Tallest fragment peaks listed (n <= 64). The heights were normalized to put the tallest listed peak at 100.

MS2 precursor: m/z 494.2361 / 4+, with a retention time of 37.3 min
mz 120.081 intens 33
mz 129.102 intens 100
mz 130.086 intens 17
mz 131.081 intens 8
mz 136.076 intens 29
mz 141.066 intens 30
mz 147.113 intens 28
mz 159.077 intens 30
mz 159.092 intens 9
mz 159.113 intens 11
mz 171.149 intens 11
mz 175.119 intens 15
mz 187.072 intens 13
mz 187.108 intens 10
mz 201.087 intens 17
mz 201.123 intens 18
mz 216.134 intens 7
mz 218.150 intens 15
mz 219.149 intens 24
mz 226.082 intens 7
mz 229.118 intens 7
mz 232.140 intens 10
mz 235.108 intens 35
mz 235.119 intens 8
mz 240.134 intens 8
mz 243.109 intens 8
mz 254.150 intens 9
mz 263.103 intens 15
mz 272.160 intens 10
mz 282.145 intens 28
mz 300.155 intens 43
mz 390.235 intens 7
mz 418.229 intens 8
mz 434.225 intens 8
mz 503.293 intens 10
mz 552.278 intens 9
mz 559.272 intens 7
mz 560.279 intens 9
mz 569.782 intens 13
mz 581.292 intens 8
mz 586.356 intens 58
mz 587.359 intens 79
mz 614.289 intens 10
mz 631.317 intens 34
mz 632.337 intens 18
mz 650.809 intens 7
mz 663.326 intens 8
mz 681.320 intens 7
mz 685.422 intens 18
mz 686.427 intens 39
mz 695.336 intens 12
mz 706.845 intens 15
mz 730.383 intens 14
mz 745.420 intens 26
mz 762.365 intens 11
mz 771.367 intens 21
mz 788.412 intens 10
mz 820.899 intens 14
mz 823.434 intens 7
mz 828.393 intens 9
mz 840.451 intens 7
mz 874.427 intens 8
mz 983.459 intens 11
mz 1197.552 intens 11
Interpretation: ADFVESKDVC(+57.02)KNYAEAK (0.99)
Precursor error: -2.4 ppm
Matched intensity: 38%
Bonds covered: 13 of 16
From protein: Albumin (ALB, P02768)
Position in protein: 331-347
Protein's organism: Homo sapiens
Residues whose order the peaks leave open: A1-D2, D8-V9, A14-E15
Matched peaks:
- 147.113: y1 +K
- 218.150: y2 +A
- 418.229: y4 +AE
- 581.292: y5 +Y
- 695.336: y6 +N
- 823.434: y7 +K
- 983.459: y8 +C(+57.02)
- 1197.552: y10 +DV
- 663.326: y11²⁺ +K
- 706.845: y12²⁺ +S
- 771.367: y13²⁺ +E
- 820.899: y14²⁺ +V
- 187.072: b2 +AD
- 129.102: y1-H2O
- 130.086: y1-NH3
- 201.123: y2-NH3
- 282.145: y5-H2O²⁺
- 762.365: y13-H2O²⁺
- 159.077: a2
- 120.081: immonium F
- 136.076: immonium Y

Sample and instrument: Origin (species): Homo sapiens. Sample conditions: clinical group: histologically normal; time: fetal; material: gut; extract: basic reversed-phase peptide fractionation; method: basic reversed-phase fractionation, LTQ Orbitrap Elite; fraction: 19. The data were collected using HCD fragmentation.